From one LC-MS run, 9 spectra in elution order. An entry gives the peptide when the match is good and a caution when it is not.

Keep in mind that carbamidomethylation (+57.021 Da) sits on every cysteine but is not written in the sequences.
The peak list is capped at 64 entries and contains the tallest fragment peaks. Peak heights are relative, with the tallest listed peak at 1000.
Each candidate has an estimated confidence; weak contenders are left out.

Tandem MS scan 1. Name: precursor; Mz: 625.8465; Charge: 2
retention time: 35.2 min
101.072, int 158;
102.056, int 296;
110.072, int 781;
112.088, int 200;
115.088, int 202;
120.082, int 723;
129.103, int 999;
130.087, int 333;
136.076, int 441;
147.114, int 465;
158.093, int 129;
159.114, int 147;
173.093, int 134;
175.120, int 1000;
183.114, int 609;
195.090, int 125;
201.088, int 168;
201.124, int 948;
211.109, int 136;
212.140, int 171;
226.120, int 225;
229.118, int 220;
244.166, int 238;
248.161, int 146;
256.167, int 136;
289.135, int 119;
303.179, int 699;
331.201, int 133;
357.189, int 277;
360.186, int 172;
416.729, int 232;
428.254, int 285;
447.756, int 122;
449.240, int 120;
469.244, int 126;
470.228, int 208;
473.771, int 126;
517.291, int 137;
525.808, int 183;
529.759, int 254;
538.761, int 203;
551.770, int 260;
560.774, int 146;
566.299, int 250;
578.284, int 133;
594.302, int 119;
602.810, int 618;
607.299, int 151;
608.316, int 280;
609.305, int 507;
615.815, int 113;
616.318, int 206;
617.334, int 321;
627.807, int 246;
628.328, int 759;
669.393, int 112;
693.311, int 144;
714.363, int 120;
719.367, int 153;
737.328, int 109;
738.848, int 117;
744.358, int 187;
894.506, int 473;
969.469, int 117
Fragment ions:
* 101.072 = Imm-Q
* 102.056 = Imm-E
* 110.072 = Imm-H
* 112.088 = Imm-R-NH3
* 158.093 = y(1)-NH3
* 173.093 = a(2)
* 175.120 = y(1)
* 201.088 = b(2)
* 289.135 = y(2)-NH3
* 357.189 = b(3)
* 360.186 = b(6)++
* 416.729 = b(7)++
* 447.756 = y(7)++
* 517.291 = y(8)-NH3++
* 525.808 = y(8)++
* 617.334 = p-NH3++
* 669.393 = y(5)
* 719.367 = b(6)
* 894.506 = y(7)
Sequences that fit:
- AERPQHLIMR	0.99
Molecular formula: C53H91N19O14S
Monoisotopic mass: 1249.6714 Da
Error: +5.7 ppm
Matched intensity: 28%
Protein match: Ribonucleoside-diphosphate reductase (RNR1, Q5A0N3)
Position in protein: 164-173

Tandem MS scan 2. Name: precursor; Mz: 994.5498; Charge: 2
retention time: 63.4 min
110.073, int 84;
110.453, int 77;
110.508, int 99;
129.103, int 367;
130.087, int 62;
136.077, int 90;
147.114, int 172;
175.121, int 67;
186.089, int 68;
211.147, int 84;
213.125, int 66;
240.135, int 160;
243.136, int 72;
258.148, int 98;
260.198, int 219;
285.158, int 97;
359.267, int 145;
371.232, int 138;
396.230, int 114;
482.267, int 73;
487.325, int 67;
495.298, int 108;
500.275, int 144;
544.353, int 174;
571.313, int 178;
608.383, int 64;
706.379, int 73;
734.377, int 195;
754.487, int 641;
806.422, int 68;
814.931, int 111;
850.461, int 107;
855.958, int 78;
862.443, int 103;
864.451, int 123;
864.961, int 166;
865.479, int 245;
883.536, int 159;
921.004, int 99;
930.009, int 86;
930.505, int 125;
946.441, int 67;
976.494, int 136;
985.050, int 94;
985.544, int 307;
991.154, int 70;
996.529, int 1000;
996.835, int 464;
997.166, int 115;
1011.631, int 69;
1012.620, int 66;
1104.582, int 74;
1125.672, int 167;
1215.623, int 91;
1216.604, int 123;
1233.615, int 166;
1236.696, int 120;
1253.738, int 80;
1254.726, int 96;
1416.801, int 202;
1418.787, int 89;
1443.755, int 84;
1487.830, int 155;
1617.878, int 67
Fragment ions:
* 129.103 = y(1)-H2O
* 130.087 = y(1)-NH3
* 136.077 = Imm-Y
* 147.114 = y(1)
* 186.089 = GQ internal
* 211.147 = PL internal
* 240.135 = b(2)-H2O
* 243.136 = EI internal
* 258.148 = b(2)
* 260.198 = y(2)
* 285.158 = GQV internal
* 359.267 = y(3)
* 371.232 = b(3)
* 396.230 = PLGQ internal
* 482.267 = b(4)-H2O
* 487.325 = y(4)
* 495.298 = PLGQV internal
* 500.275 = b(4)
* 544.353 = y(5)
* 571.313 = b(5)
* 608.383 = PLGQVL internal
* 706.379 = a(6)
* 734.377 = b(6)
* 754.487 = y(7)
* 806.422 = b(14)-NH3++
* 814.931 = b(14)++
* 855.958 = b(15)-NH3++
* 862.443 = b(7)
* 864.451 = b(15)++
* 864.961 = b(15)++ M+1
* 865.479 = y(15)++
* 883.536 = y(8)
* 921.004 = b(16)++
* 930.009 = y(16)++
* 930.505 = y(16)++ M+1
* 976.494 = b(8)
* 985.050 = p-H2O++
* 985.544 = p-NH3++
* 1011.631 = y(9)
* 1104.582 = b(9)
* 1125.672 = y(10)
* 1215.623 = b(10)-H2O
* 1216.604 = b(10)-NH3
* 1233.615 = b(10)
* 1236.696 = y(11)-NH3
* 1253.738 = y(11)
* 1416.801 = y(12)
* 1443.755 = b(12)
* 1487.830 = y(13)
Sequences that fit:
- KEIEAYQNKEPLGQVLK picked at isotope +1	0.99
Molecular formula: C89H147N23O28
Monoisotopic mass: 1986.0786 Da
Matched intensity: 73%
Protein match: Glycine cleavage system P protein (GCV2, A0A1D8PE97)
Position in protein: 916-932

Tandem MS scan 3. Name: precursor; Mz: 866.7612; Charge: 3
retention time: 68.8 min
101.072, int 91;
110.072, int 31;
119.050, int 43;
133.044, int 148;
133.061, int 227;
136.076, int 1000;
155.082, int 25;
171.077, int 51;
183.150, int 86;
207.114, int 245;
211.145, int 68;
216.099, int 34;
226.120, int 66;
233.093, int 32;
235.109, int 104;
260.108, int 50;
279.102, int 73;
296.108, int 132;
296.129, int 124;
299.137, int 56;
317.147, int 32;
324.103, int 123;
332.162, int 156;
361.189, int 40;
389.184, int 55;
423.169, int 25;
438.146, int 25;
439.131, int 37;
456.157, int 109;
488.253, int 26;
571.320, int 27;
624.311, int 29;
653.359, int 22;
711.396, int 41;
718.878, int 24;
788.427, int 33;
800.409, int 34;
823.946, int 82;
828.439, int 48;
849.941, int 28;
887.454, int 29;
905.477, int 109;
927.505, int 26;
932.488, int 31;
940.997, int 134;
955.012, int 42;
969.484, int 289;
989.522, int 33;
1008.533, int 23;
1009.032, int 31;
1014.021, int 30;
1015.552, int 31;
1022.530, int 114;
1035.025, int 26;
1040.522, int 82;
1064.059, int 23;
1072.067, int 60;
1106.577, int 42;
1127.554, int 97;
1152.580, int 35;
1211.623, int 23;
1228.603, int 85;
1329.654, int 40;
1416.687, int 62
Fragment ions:
* 110.072 = Imm-H
* 133.044 = Imm-C(cam)
* 133.061 = y(1)
* 136.076 = Imm-Y
* 155.082 = PG internal
* 183.150 = PL-CO internal
* 207.114 = a(2)
* 211.145 = PL internal
* 216.099 = TN internal
* 226.120 = PGA internal
* 235.109 = b(2)
* 260.108 = VC internal
* 279.102 = y(2)-NH3
* 296.108 = CY-CO internal
* 296.129 = y(2)
* 299.137 = TNT-H2O internal
* 317.147 = TNT internal
* 324.103 = CY internal
* 332.162 = b(3)
* 389.184 = PGAY internal
* 423.169 = YVC internal
* 438.146 = y(3)-H2O
* 439.131 = y(3)-NH3
* 456.157 = y(3)
* 488.253 = PGAYV internal
* 653.359 = PLPAHH internal
* 828.439 = b(15)++
* 887.454 = b(8)
* 905.477 = b(17)++
* 932.488 = b(18)-NH3++
* 940.997 = b(18)++
* 1014.021 = b(19)-NH3++
* 1015.552 = b(9)
* 1022.530 = b(19)++
* 1072.067 = b(20)++
Sequences that fit:
- AYPLPAHHKPNLTNTPGAYVCYN	0.99
Molecular formula: C118H172N32O33S
Monoisotopic mass: 2597.2485 Da
Error: +5.1 ppm
Matched intensity: 71%
Protein match: NADH dehydrogenase [ubiquinone] 1 alpha subcomplex subunit (CAALFM_C302190CA, Q5AJG7)
Position in protein: 101-123

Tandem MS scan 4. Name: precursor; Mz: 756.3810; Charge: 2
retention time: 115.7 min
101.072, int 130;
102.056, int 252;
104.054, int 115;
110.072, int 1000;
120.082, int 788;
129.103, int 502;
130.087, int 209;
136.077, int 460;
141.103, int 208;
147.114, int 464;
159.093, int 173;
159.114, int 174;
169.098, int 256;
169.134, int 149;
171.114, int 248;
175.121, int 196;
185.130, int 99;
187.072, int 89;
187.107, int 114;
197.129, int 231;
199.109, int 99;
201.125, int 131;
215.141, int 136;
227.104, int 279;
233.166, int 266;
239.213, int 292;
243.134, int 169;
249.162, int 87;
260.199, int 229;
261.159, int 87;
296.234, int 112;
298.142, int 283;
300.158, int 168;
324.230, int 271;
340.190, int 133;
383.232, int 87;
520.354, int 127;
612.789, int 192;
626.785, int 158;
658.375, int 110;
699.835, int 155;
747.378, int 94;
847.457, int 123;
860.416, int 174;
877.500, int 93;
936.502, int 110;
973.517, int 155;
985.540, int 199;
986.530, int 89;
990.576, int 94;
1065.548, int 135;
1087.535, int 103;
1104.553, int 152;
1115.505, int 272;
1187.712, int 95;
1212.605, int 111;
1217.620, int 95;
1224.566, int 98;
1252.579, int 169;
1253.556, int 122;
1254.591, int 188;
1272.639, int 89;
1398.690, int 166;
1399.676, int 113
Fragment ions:
* 102.056 = Imm-E
* 110.072 = Imm-H
* 120.082 = Imm-F
* 129.103 = y(1)-H2O
* 130.087 = y(1)-NH3
* 147.114 = y(1)
* 171.114 = b(2)
* 260.199 = y(2)
* 300.158 = b(3)
* 626.785 = b(11)++
* 699.835 = y(12)++
* 747.378 = p-H2O++
* 936.502 = y(8)
* 1065.548 = y(9)
* 1115.505 = b(10)
* 1212.605 = y(10)
* 1252.579 = b(11)
* 1398.690 = y(12)
Sequences that fit:
- IGEFEEAFLGHLK plus a sodium ion in place of a proton (+21.982 Da), site not determined	0.90
Protein match: ATP synthase subunit alpha (ATP1, A0A1D8PDC4)
Position in protein: 499-511

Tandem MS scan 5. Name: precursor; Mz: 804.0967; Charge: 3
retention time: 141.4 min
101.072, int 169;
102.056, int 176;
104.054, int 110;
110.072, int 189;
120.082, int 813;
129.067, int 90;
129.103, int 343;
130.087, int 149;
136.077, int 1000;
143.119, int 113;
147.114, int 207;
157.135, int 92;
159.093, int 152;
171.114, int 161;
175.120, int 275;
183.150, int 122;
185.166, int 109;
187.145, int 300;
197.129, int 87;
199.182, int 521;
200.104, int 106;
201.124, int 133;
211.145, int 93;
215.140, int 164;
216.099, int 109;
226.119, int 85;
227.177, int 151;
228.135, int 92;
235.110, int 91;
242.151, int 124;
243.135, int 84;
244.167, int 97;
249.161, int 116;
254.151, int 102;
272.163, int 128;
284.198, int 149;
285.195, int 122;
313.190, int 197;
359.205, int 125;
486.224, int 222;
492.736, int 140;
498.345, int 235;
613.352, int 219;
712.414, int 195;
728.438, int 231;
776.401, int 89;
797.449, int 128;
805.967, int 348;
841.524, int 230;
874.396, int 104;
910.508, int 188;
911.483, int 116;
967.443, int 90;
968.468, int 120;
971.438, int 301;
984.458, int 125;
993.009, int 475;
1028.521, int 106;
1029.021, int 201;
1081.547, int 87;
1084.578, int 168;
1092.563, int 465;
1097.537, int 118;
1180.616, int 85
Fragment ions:
* 102.056 = Imm-E
* 136.077 = Imm-Y
* 175.120 = y(1)
* 199.182 = a(2)
* 200.104 = GAA internal
* 226.119 = APG internal
* 227.177 = b(2)
* 228.135 = GGI internal
* 242.151 = LGA internal
* 284.198 = b(3)
* 313.190 = LGAA internal
* 498.345 = y(4)
* 728.438 = y(6)
* 776.401 = y(14)-NH3++
* 841.524 = y(7)
* 993.009 = y(18)++
* 1028.521 = y(19)++
* 1029.021 = y(19)++ M+1
* 1092.563 = y(21)++
Sequences that fit:
- LLGAAPGYVGYEEGGILTEPLIR, carrying a sodium ion in place of a proton (+21.982 Da) at an undetermined site	0.40
- other	0.60

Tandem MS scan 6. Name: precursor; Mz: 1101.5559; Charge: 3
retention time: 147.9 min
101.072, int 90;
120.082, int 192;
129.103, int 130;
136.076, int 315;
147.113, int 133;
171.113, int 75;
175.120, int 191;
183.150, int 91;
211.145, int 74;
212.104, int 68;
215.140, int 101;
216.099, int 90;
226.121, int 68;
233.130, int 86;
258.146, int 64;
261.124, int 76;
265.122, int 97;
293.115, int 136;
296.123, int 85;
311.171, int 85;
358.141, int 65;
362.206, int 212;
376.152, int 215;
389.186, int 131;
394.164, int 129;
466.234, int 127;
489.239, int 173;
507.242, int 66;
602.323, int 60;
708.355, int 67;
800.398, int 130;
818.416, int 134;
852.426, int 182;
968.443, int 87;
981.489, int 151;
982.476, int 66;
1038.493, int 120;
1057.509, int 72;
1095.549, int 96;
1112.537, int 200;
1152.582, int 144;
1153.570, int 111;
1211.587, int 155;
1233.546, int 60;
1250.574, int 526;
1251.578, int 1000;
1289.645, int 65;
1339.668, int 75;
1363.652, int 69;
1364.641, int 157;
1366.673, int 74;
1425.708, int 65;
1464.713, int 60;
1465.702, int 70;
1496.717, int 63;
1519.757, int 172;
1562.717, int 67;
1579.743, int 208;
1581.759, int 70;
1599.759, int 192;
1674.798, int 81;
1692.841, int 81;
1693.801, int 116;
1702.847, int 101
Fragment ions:
* 101.072 = Imm-Q
* 120.082 = Imm-F
* 129.103 = y(1)-H2O
* 136.076 = Imm-Y
* 147.113 = y(1)
* 183.150 = a(2)
* 211.145 = b(2)
* 258.146 = y(2)-NH3
* 362.206 = y(3)
* 389.186 = PYQ internal
* 800.398 = y(13)++
* 818.416 = y(7)
* 981.489 = y(8)
* 1095.549 = b(20)++
* 1112.537 = y(9)
* 1211.587 = y(10)
* 1339.668 = y(11)
* 1425.708 = y(24)++
* 1581.759 = y(13)-H2O
* 1599.759 = y(13)
* 1702.847 = b(16)
Sequences that fit:
- LPGPSVDKPN(deam)VYEFGTPYQVMYDDLISQK picked at isotope +1	0.65
- LPGPSVDKPNVYEFGTPYQVMYDDLISQK picked at isotope +2	0.25
Protein match: RNA polymerase II subunit A C-terminal domain phosphatase SSU72 (SSU72, Q59UG2)
Position in protein: 47-75

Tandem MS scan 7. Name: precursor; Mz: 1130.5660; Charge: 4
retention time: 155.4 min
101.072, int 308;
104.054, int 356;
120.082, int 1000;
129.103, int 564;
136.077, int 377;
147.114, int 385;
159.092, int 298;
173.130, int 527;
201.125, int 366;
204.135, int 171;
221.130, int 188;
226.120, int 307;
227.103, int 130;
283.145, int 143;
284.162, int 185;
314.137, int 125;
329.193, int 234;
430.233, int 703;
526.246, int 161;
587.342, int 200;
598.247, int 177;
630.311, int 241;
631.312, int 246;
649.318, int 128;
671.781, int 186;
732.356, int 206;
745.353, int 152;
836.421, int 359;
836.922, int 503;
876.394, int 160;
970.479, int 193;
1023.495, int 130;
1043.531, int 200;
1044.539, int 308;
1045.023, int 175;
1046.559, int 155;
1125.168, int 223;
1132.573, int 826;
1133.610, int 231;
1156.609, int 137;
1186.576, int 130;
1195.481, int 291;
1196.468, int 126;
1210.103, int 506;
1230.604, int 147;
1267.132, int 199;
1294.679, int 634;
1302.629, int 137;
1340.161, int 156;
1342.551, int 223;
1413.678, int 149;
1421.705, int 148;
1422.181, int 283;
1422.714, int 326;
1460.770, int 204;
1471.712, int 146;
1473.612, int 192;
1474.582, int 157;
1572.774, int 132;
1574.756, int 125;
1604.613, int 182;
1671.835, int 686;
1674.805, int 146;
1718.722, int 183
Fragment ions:
* 101.072 = Imm-Q
* 104.054 = Imm-M
* 120.082 = Imm-F
* 129.103 = y(1)-H2O
* 136.077 = Imm-Y
* 147.114 = y(1)
* 159.092 = Imm-W
* 173.130 = a(2)
* 201.125 = b(2)
* 204.135 = y(2)
* 284.162 = b(3)-H2O
* 430.233 = y(4)
* 526.246 = NPQW internal
* 630.311 = y(6)
* 631.312 = b(6)-H2O
* 649.318 = b(6)
* 732.356 = b(7)-H2O
* 745.353 = y(13)-NH3++
* 1210.103 = y(21)++
* 1230.604 = y(11)
* 1340.161 = y(23)++
* 1421.705 = y(24)++
* 1471.712 = b(13)-NH3
* 1674.805 = b(15)
Sequences that fit:
- TVTFAETVNPQWNSVYFLPVANEHQHYLLQIMDAEPEGK picked at isotope +3	0.65
- TVTFAETVN(deam)PQWNSVYFLPVANEHQHYLLQIMDAEPEGK picked at isotope +2	0.10
- TVTFAETVNPQWN(deam)SVYFLPVANEHQHYLLQIMDAEPEGK picked at isotope +2	0.10
- other	0.15
Protein match: Uncharacterized protein (TCB3, A0A1D8PCX0)
Position in protein: 721-759

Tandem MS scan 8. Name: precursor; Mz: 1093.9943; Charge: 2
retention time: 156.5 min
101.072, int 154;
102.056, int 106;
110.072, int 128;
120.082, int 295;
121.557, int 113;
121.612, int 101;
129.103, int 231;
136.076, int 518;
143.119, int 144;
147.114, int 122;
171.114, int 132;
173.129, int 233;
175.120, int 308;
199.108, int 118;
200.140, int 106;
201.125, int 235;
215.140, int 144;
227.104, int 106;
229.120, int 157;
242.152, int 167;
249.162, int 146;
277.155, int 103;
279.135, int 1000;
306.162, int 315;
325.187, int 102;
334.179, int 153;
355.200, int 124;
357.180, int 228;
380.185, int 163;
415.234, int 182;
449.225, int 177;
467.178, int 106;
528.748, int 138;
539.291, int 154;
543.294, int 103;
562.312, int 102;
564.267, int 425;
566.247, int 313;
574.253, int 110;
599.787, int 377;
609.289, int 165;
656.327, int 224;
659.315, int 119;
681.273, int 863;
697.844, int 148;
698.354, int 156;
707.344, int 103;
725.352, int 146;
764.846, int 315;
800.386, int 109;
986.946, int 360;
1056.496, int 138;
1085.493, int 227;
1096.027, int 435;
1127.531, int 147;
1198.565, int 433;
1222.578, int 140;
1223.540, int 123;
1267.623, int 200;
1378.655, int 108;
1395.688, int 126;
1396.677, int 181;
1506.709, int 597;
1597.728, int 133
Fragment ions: no ion series assigned
Sequences that fit: unidentified

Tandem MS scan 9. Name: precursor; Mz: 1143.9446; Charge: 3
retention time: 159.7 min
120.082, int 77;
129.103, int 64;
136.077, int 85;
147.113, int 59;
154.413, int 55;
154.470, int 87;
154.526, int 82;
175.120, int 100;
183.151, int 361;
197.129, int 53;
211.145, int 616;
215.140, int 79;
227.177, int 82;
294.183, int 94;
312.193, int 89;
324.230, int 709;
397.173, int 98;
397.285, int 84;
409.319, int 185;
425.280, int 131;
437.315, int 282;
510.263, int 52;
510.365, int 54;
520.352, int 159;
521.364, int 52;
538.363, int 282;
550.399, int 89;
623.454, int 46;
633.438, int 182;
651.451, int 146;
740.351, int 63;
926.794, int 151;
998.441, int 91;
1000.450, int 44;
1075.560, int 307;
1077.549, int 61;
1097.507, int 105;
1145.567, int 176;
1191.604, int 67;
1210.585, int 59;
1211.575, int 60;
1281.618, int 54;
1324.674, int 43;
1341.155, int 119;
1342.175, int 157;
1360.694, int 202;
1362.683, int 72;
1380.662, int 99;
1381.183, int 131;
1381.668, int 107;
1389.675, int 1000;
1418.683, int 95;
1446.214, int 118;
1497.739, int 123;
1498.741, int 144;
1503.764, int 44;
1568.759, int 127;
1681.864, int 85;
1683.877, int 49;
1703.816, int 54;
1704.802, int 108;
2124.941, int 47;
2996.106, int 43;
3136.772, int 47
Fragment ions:
* 175.120 = y(1)
* 183.151 = PL-CO internal
* 197.129 = b(2)-H2O
* 211.145 = PL internal
* 215.140 = b(2)
* 227.177 = LL internal
* 294.183 = b(3)-H2O
* 312.193 = b(3)
* 324.230 = PLL internal
* 397.173 = PPSD internal
* 397.285 = a(4)
* 425.280 = b(4)
* 437.315 = PLLL internal
* 510.365 = a(5)
* 520.352 = b(5)-H2O
* 538.363 = b(5)
* 623.454 = a(6)
* 633.438 = b(6)-H2O
* 651.451 = b(6)
* 1075.560 = y(9)
* 1191.604 = y(21)++
* 1341.155 = y(24)++
* 1360.694 = y(12)
* 1380.662 = y(25)-H2O++
* 1381.183 = y(25)-NH3++
* 1389.675 = y(25)++
* 1446.214 = y(26)++
* 1497.739 = y(13)
* 1498.741 = y(13) M+1
* 1568.759 = y(14)
* 1681.864 = y(15)
Sequences that fit:
- LTPLLLPPSDLTEEEVLAHGLDGTCEVQLLR picked at isotope +1	0.90
Molecular formula: C151H250N38O50S
Monoisotopic mass: 3427.7909 Da
Matched intensity: 70%
Protein match: Phospholipase (PLD1, A0A1D8PF62)
Position in protein: 882-912

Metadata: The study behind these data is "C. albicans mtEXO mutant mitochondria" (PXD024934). The biological source of the sample is Candida albicans. The sample: material: isolated mitochondria; extract: FASP trypsin digest. The peptides come from proteins digested with trypsin. MS2 spectra: HCD, acquired on LTQ Orbitrap Elite.